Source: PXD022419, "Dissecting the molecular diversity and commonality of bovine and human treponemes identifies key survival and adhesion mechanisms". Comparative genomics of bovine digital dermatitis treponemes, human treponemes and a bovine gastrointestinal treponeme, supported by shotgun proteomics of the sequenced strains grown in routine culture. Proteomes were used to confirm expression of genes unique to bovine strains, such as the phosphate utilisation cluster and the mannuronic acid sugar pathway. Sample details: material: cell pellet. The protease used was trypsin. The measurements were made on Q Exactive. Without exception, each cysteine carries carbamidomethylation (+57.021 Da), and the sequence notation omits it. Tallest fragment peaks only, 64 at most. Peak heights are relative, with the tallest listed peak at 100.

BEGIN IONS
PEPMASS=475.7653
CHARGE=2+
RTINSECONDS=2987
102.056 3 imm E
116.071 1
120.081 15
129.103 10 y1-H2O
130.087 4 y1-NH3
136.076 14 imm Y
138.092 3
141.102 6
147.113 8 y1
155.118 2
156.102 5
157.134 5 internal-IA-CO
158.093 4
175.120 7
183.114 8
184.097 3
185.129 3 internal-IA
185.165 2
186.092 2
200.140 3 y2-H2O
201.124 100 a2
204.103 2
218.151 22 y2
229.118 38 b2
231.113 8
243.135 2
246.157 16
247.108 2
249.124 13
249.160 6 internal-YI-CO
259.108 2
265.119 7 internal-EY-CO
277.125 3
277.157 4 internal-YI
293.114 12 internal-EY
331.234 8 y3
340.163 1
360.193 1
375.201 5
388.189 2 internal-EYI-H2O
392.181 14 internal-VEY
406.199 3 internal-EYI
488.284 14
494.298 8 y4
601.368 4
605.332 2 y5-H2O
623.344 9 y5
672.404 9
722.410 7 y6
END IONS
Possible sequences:
* DLVEYIAK, high
PTMs: none | Mass error: +4.2 ppm | Share of listed intensity explained: 67% | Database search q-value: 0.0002 | Order not fixed by the main ion series: D1-L2
Likely interfering peptide: EFAILEAR, charge 2, m/z 474.76; its peaks: y1 175.120, y2 246.157, y3 375.201, y4 488.284, y5 601.368, y6 672.404